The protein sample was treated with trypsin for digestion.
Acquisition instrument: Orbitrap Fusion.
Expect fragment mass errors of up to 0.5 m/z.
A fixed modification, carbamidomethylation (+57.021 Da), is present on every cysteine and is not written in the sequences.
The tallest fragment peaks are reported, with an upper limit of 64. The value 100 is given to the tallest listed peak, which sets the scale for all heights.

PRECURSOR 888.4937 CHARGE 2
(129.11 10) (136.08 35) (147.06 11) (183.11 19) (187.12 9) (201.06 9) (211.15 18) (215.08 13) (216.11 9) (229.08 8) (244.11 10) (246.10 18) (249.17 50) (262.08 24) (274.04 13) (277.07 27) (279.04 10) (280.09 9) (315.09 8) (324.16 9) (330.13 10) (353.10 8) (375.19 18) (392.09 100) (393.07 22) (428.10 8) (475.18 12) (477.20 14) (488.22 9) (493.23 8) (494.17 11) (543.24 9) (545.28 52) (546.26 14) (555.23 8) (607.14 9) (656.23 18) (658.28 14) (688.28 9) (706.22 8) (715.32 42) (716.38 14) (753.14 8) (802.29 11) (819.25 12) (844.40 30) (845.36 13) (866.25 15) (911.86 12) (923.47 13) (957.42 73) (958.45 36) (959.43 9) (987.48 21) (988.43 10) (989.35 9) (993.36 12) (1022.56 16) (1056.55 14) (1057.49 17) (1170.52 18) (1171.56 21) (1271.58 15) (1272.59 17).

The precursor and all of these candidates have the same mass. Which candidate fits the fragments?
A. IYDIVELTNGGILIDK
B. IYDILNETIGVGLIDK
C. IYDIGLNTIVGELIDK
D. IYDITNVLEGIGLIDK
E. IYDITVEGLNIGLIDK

Option D: IYDITNVLEGIGLIDK.

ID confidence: 0.99
Explained peaks:
147.06: y1
262.08: y2
375.19: y3
488.22: y4
545.28: y5
658.28: y6
715.32: y7
844.40: y8
957.42: y9
1056.55: y10
1170.52: y11
277.07: b2
392.09: b3
819.25: b7
129.11: y1-18
802.29: b7-17
249.17: a2
477.20: a4
1271.58: y12 or b12-17
136.08: imm(Y)
393.07: b3 13C
546.26: y5 13C
716.38: y7 13C
845.36: y8 13C
958.45: y9 13C